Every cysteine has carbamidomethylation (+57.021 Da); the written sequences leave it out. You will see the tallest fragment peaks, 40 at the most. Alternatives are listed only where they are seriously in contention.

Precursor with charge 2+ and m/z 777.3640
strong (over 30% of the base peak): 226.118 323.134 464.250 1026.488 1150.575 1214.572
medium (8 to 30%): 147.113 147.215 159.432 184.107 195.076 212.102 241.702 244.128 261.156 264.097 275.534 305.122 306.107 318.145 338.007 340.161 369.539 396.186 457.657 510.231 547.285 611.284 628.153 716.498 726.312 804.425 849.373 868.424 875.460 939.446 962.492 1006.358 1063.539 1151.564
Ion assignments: 147.113 is y(1), 464.250 is y(4), 611.284 is y(5), 868.424 is y(8), 1026.488 is y(10), 1214.572 is y(12), 212.102 is b(2), 340.161 is b(3), 547.285 is y(5)-CH4SO, 804.425 is y(8)-CH4SO, 875.460 is y(9)-CH4SO, 962.492 is y(10)-CH4SO, 1063.539 is y(11)-CH4SO, 1150.575 is y(12)-CH4SO, 195.076 is b(2)-NH3, 323.134 is b(3)-NH3, 510.231 is b(5)-H2O, 184.107 is a(2), 226.118 is internal PQ, 318.145 is internal PGY
Peptide: NPQSTSAGSIM(ox)PGYK [high, 99%]
Molecular formula: C65H104N18O24S | Explained intensity: 68% | Cleavages seen: 7 of 14 | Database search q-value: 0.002 | Residues whose order the peaks leave open: N1-P2, S4-T5, S6-A7, G8-I10, P12-Y14

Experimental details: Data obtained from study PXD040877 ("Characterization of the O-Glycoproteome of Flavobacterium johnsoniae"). Organism of origin: Flavobacterium johnsoniae UW101. The sample: strain: UW101; extract: SDS-PAGE gel bands, trypsin digest. The peptides result from digestion with trypsin. The instrument used was Orbitrap Fusion Lumos.